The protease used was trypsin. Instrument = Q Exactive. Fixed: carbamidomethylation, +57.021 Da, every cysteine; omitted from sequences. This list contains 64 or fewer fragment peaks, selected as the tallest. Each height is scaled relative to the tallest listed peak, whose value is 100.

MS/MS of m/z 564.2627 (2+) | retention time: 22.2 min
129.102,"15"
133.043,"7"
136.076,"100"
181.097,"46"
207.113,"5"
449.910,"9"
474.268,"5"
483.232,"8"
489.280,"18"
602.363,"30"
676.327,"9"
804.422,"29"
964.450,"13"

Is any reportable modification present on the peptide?
Nope.

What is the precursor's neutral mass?
Applying (m/z − 1.00728) × 2 yields 1126.511 Da.

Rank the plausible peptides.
{"YCSDIGREK": "firm, 99%"}

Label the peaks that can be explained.
129.102 → y1-H2O+
133.043 → immonium C(cam)
136.076 → immonium Y
489.280 → y4+
602.363 → y5+
804.422 → y7+
964.450 → y8+